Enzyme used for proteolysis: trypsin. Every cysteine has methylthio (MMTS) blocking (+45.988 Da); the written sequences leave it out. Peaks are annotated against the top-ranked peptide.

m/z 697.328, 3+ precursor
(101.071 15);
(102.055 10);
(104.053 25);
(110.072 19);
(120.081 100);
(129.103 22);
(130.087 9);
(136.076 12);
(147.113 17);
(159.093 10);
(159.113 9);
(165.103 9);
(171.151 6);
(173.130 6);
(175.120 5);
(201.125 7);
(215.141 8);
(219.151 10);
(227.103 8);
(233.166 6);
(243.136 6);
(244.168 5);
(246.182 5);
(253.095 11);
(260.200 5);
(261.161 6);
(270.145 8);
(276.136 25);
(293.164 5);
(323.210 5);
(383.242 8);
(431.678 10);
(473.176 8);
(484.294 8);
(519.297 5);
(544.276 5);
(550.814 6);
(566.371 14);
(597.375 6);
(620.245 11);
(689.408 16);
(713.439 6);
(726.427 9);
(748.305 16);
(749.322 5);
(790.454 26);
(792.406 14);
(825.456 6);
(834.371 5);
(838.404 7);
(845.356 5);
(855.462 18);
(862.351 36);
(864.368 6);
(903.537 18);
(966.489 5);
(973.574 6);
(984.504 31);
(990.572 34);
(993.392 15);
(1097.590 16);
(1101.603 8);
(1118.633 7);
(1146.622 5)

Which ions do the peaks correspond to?
mz,ion
120.081,Imm-F
862.351,b7
984.504,y8
104.053,Imm-M
276.136,int(FQ)
129.103,y1-H2O
110.072,Imm-H
855.462,y7
147.113,y1
748.305,b6
1097.590,y9
993.392,b8
101.071,Imm-Q
136.076,Imm-Y
253.095,b2
620.245,b5
431.678,b7²⁺
102.055,Imm-E
130.087,y1-NH3
383.242,y3
484.294,y4
473.176,b4
215.141,int(LT)
243.136,int(LE)
597.375,y5
966.489,y8-H2O
246.182,y2

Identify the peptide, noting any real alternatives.
DHGYFQNMLEEELTHVK (prob. 99%)

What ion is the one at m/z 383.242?
m/z 383.242: y3, the last 3 residues (HVK), charge 1+.

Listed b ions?
b2, b4, b5, b6, b7 and b8.